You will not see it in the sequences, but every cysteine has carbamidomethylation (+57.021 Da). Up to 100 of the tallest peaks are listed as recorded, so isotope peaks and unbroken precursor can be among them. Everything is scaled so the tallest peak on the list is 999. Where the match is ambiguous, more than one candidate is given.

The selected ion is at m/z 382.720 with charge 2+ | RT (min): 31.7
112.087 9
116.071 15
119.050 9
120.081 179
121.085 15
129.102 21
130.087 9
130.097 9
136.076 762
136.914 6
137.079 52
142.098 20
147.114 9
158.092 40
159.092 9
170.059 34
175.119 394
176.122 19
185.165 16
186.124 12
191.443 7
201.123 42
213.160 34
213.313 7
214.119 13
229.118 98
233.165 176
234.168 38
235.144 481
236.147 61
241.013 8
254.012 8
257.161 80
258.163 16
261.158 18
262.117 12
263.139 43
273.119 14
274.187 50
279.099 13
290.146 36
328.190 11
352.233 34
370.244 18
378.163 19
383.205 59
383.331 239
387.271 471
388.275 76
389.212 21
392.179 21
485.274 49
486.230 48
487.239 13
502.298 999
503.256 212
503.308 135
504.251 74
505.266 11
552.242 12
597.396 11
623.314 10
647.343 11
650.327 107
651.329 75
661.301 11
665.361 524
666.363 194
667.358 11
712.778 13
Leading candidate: VYDLVR (99%)
Molecular formula: C35H57N9O10 | Calculated monoisotopic mass: 763.4228 Da | Observed mass: 763.425 Da
Fragment assignments: 112.087 immonium R-NH3, 136.076 immonium Y, 137.079 immonium Y 13C, 158.092 y(1)-NH3, 175.119 y(1), 176.122 y(1) 13C, 185.165 internal LV-CO, 201.123 internal DL-CO, 213.160 internal LV, 229.118 internal DL, 235.144 a(2), 236.147 a(2) 13C, 257.161 y(2)-NH3, 258.163 y(2)-NH3 13C, 263.139 b(2), 274.187 y(2), 279.099 internal YD, 370.244 y(3)-NH3, 378.163 b(3), 387.271 y(3), 388.275 y(3) 13C, 392.179 internal YDL, 485.274 y(4)-NH3, 502.298 y(4), 665.361 y(5), 666.363 y(5) 13C

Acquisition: The sample was prepared from Homo sapiens. Protein cleavage by trypsin. Fragmentation used: HCD.